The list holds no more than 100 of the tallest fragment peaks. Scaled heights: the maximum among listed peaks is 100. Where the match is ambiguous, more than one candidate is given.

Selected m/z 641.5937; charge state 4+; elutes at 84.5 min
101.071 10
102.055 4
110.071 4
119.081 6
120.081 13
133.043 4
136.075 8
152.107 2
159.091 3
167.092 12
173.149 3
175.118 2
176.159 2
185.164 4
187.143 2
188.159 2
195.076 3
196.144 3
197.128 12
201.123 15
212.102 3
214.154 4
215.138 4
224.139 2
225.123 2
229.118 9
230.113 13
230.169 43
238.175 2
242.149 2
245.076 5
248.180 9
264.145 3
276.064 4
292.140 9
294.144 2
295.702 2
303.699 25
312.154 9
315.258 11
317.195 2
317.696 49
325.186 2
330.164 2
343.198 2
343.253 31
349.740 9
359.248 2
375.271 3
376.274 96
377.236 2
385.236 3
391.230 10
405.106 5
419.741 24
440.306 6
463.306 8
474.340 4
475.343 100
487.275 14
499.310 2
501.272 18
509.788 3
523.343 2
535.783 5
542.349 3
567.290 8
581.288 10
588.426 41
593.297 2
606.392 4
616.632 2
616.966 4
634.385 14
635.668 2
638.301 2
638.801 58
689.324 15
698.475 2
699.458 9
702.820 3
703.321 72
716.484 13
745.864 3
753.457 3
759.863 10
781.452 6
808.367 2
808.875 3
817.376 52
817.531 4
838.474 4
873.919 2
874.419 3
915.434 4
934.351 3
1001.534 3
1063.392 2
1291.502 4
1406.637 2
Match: [+229.1629]-IPH[+57.0215]FGYC[+57.0215]DEIDLTQLVK[+229.1629]
Chance of being right: 0.90
Formula: C111[13C]8H185N25[15N]2O33S
Error: -3.9 ppm
Matched intensity: 81%
Source protein: Lipoamide acyltransferase component of branched-chain alpha-keto acid dehydrogenase complex, mitochondrial (Dbt, P53395)
Taxon: Mus musculus
Precursor neutral mass: 2562.346 Da
Order not shown by the fragments: none
Ions assigned:
101.071  imm. Q
102.055  imm. E
110.071  imm. H
120.081  imm. F
133.043  imm. C(cam)
136.075  imm. Y
187.143  internal LT-28
197.128  internal LT-18
201.123  internal ID-28
212.102  internal TQ-18
214.154  internal QL-28
215.138  internal LT
229.118  internal ID
230.113  internal TQ
230.169  tag ion
238.175  y2(2+)
242.149  internal QL
245.076  internal DE
264.145  internal PH[+57.0215]-28
276.064  internal C[+57.0215]D
292.140  internal PH[+57.0215]
312.154  internal DLT-18
315.258  a1
317.696  b3(2+)
325.186  internal LTQ-18
330.164  internal DLT
343.198  internal LTQ
343.253  b1
359.248  y1-17
376.274  y1
391.230  b4(2+)
405.106  internal C[+57.0215]DE
419.741  b5(2+)
440.306  b2
475.343  y2
501.272  b6(2+)
581.288  b7(2+)
588.426  y3
606.392  a3
634.385  b3
638.801  b8(2+)
698.475  y4-18
699.458  y4-17
703.321  b9(2+)
716.484  y4
753.457  a4
759.863  b10(2+)
781.452  b4
808.367  b11-18(2+)
808.875  b11-18(2+) iso1
817.376  b11(2+)
817.531  y5
838.474  b5
873.919  b12(2+)
874.419  b12(2+) iso1
915.434  b13-18(2+)
1001.534  b6

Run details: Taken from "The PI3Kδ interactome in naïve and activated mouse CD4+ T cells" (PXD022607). The sample is from Mus musculus. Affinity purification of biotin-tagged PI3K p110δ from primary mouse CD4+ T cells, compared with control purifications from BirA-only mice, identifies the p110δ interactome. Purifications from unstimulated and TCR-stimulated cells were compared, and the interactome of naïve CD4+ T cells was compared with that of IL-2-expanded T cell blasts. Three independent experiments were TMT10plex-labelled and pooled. Conditions of this sample: material: CD4+ T cell blasts; extract: streptavidin affinity purification; mixed: p110δ-AviTag vs control pull-down, unstimulated vs TCR-stimulated. Protease for the digest: trypsin. Which instrument and fragmentation? Q Exactive Plus and HCD.